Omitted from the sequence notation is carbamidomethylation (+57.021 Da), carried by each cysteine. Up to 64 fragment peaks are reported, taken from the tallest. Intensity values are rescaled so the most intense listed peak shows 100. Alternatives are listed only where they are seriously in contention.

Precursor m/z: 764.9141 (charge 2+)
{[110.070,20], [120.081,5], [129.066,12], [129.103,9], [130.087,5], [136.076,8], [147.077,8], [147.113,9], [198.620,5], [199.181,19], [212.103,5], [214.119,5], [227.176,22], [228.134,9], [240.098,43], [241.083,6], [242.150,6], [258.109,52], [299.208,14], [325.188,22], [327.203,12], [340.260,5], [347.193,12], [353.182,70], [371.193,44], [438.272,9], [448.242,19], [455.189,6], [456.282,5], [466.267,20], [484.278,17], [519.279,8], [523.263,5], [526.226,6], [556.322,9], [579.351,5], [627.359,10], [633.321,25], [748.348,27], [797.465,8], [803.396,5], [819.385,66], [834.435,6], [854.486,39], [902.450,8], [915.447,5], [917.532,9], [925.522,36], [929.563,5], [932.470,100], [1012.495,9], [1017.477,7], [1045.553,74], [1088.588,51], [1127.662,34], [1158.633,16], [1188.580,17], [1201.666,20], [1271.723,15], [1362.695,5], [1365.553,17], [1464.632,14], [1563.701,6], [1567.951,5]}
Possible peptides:
1) EQLLIIADNATAEK - 99%
Chemical formula: C66H113N17O24
Explained intensity: 61%
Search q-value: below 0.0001
Measured neutral mass: 1527.814 Da
Stretches of unproven order: E1-Q2, A12-E13
Ion assignments: {"y1": 147.113, "y3": 347.193, "y4": 448.242, "y5": 519.279, "y6": 633.321, "y7": 748.348, "y8": 819.385, "y9": 932.470, "y10": 1045.553, "y11": 1158.633, "y12": 1271.723, "b2": 258.109, "b3": 371.193, "b4": 484.278, "y1-H2O": 129.103, "y1-NH3": 130.087, "y9-NH3": 915.447, "y12-H2O²⁺": 627.359, "b2-H2O": 240.098, "b2-NH3": 241.083, "b3-H2O": 353.182, "b4-H2O": 466.267, "b5-H2O": 579.351, "a4": 456.282, "internal-LL-CO": 199.181, "internal-LL": 227.176, "internal-QL": 242.150, "internal-LLI": 340.260}
Another precursor seems to contribute: HNMILGHESCGEVVEVGSLVK [z=3] - b7 803.396, y9 929.563, y13 1362.695, b13 1464.632, b14 1563.701

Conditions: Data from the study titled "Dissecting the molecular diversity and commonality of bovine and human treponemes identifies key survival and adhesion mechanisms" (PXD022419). Recorded for this sample: organism: Treponema phagedenis; material: cell pellet. Peptides were produced with trypsin as the protease. Mass spectrometer used: Q Exactive.